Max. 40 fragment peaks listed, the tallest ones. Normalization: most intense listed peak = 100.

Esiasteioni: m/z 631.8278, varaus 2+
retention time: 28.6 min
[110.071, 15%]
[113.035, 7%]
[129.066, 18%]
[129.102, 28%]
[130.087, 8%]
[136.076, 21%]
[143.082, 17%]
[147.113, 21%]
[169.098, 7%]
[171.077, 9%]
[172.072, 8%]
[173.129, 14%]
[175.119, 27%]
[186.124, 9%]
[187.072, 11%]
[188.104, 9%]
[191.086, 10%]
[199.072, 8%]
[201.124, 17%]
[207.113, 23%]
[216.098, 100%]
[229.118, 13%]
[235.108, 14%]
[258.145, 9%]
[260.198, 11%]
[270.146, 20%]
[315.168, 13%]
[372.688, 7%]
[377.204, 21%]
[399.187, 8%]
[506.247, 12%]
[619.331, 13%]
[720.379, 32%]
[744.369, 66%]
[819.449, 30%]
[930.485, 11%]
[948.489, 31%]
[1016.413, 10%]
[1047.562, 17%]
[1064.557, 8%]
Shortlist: {"TNVEVTLETEK": "very high"}
Modifications: none; Molecular formula: C53H91N13O22; Error: +0.7 ppm; Matched intensity: 56%; Bond coverage: 8 of 10; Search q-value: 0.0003; Measured neutral mass: 1261.641 Da
Peak annotations: {"129.102": "y1-H2O", "130.087": "y1-NH3", "147.113": "y1", "173.129": "VT-CO internal", "188.104": "a2", "199.072": "b2-NH3", "201.124": "VT internal", "216.098": "b2", "229.118": "VE internal", "258.145": "y2-H2O", "315.168": "b3", "377.204": "y3", "506.247": "y4", "619.331": "y5", "720.379": "y6", "819.449": "y7", "930.485": "y8-H2O", "948.489": "y8", "1047.562": "y9"}

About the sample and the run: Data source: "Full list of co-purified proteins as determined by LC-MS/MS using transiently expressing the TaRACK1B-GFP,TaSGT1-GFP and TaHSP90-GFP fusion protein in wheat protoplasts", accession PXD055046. Sampled organism(s): Triticum aestivum. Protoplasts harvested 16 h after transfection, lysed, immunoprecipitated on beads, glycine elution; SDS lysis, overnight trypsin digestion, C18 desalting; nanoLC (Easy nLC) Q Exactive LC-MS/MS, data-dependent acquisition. Recorded for this sample: material: protoplasts; genotype: transient expression of TaSGT1-GFP; treatment: bait TaSGT1-GFP; time: 16 h after transfection; extract: immunoprecipitation eluate. The digesting enzyme was trypsin. Peptide fragmentation: HCD.